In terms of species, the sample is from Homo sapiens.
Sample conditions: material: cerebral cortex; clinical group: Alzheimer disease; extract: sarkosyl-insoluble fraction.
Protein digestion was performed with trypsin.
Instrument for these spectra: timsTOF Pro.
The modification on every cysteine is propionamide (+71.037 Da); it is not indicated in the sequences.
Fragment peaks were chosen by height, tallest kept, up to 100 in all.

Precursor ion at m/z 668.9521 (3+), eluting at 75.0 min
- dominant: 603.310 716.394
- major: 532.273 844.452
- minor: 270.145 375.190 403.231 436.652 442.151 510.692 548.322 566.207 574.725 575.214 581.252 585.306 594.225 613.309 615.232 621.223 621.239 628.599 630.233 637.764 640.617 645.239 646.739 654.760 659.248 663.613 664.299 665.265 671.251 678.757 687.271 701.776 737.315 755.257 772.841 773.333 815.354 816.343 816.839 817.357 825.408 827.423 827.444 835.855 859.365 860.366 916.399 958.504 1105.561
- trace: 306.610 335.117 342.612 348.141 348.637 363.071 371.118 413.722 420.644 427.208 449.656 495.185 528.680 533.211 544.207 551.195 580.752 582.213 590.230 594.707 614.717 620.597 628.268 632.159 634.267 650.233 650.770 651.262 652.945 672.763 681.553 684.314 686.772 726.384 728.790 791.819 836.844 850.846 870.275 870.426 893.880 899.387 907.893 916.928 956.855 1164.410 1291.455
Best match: SSLSSAQADFNQLAELDR and an iron(III) ion in place of three protons (+52.911 Da), position not fixed by the fragments
ID confidence: 90%
Could also be: none found
From protein: Spectrin alpha chain, non-erythrocytic 1 (SPTAN1, Q13813)
Protein positions: 2138-2155
Taxon: Homo sapiens
Precursor neutral mass: 2003.834 Da
Fragment annotation:
603.310 → y5+
716.394 → y6+
532.273 → y4+
844.452 → y7+
958.504 → y8+
827.423 → y7-NH3+
403.231 → y3+
270.145 → b3-H2O+
1105.561 → y9+
585.306 → y5-H2O+
859.365 → y15++
375.190 → b4+
850.846 → y15-NH3++
413.722 → y7-H2O++